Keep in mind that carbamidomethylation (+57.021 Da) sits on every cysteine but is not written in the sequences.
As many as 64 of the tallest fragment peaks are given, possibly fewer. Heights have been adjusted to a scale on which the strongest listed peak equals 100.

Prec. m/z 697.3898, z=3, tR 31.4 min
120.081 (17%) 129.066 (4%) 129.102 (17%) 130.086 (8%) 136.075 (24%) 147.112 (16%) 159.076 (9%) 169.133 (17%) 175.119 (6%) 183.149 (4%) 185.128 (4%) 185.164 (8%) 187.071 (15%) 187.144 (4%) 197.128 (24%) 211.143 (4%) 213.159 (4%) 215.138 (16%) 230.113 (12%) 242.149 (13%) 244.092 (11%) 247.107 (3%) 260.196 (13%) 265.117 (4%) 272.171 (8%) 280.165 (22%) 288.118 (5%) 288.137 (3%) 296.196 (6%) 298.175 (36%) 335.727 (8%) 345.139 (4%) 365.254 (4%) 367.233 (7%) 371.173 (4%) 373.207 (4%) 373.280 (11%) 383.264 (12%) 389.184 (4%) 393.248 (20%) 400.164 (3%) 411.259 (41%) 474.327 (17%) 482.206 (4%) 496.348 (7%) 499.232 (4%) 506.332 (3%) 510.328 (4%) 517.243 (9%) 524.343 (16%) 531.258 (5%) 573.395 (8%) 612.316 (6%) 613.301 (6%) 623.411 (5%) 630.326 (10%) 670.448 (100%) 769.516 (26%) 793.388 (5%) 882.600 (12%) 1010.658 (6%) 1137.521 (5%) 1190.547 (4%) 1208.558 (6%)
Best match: VGMTQIYTGEGALVPVTLIK (confidence 99%)
Monoisotopic mass: 2089.1493 Da | Precursor error: -0.8 ppm | Source protein: Large ribosomal subunit protein uL3 (rplC, A0A2C9CKH7) | Position in protein: 10-29 | Protein's organism: Kuenenia stuttgartiensis | Neutral mass: 2089.148 Da | Residues the ladder does not order: V1-M3, T8-E10
Assigned peaks:
120.081 (17%)[?] 129.066 (4%)[internal GA] 129.102 (17%)[a2] 130.086 (8%)[y1-NH3] 136.075 (24%)[imm Y] 147.112 (16%)[y1] 159.076 (9%)[internal TG] 169.133 (17%)[internal VP-CO] 175.119 (6%)[?] 183.149 (4%)[?] 185.128 (4%)[internal AL] 185.164 (8%)[internal LV-CO] 187.071 (15%)[internal GE] 187.144 (4%)[y3++] 197.128 (24%)[internal VP] 211.143 (4%)[?] 213.159 (4%)[internal LV] 215.138 (16%)[internal TL] 230.113 (12%)[internal TQ] 242.149 (13%)[internal QI] 244.092 (11%)[internal GEG] 247.107 (3%)[internal YT-H2O] 260.196 (13%)[y2] 265.117 (4%)[internal YT] 272.171 (8%)[?] 280.165 (22%)[internal PVT-H2O] 288.118 (5%)[internal TGE] 288.137 (3%)[b3] 296.196 (6%)[internal VPV] 298.175 (36%)[internal PVT] 335.727 (8%)[y6++] 345.139 (4%)[internal TGEG] 365.254 (4%)[?] 367.233 (7%)[?] 371.173 (4%)[b4-H2O] 373.207 (4%)[?] 373.280 (11%)[y3] 383.264 (12%)[?] 389.184 (4%)[b4] 393.248 (20%)[?] 400.164 (3%)[?] 411.259 (41%)[internal PVTL] 474.327 (17%)[y4] 482.206 (4%)[?] 496.348 (7%)[?] 499.232 (4%)[b5-H2O] 506.332 (3%)[?] 510.328 (4%)[?] 517.243 (9%)[b5] 524.343 (16%)[internal PVTLI] 531.258 (5%)[?] 573.395 (8%)[y5] 612.316 (6%)[b6-H2O] 613.301 (6%)[b6-NH3] 623.411 (5%)[?] 630.326 (10%)[b6] 670.448 (100%)[y6] 769.516 (26%)[y7] 793.388 (5%)[b7] 882.600 (12%)[y8] 1010.658 (6%)[y10] 1137.521 (5%)[b11] 1190.547 (4%)[b12-H2O] 1208.558 (6%)[b12]

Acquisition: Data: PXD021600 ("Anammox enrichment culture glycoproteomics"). The study covers Candidatus Kuenenia stuttgartensis and Candidatus Brocadia sapporoensis. Recorded for this sample: material: enrichment culture biomass. Proteins were digested with trypsin. Instrument used: Q Exactive. Fragmentation used: HCD.